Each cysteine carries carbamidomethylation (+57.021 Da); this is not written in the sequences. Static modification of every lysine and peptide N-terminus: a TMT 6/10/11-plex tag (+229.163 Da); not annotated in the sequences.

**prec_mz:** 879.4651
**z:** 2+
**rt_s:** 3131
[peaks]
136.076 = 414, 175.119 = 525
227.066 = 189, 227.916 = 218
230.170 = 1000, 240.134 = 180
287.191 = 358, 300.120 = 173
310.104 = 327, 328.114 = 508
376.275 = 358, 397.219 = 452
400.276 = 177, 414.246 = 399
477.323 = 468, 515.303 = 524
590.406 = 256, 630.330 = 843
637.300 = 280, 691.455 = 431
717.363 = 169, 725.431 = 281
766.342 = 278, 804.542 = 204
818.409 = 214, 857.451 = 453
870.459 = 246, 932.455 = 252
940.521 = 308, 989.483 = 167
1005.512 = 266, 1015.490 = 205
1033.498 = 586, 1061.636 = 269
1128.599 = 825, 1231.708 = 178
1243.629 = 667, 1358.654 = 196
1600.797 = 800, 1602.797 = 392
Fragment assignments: 175.119 [y1+ +R], 414.246 [y4+ +PAA], 725.431 [y7+ +PLT], 940.521 [y10+ +GGT], 1128.599 [y12+ +ST], 1358.654 [y14+ +DD], 287.191 [b1+ +G], 400.276 [b2+ +L], 515.303 [b3+ +D], 630.330 [b4+ +D], 717.363 [b5+ +S], 818.409 [b6+ +T], 932.455 [b8+ +GG], 1033.498 [b9+ +T], 1243.629 [b11+ +PL], 397.219 [y4-NH3+], 1015.490 [b9-H2O+], 1005.512 [a9+], 870.459 [precursor-H2O++], 240.134 [internal PAA], 230.170 [cleaved tag]
Call: GLDDSTGGTPLTPAAR, probability 0.99
PTMs: only the fixed ones | Theoretical neutral mass: 1756.9158 Da | Precursor mass error: -0.1 ppm | Intensity explained: 58% | Bond coverage: 11 of 15 | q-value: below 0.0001 | Protein: Nuclear distribution protein nudE homolog 1 (NDE1, Q9NXR1) | Precursor neutral mass: 1756.916 Da | Stretches of unproven order: P10-L11, P13-A15

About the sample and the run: The material is from Homo sapiens. The digestion used trypsin. Fragmentation technique: HCD.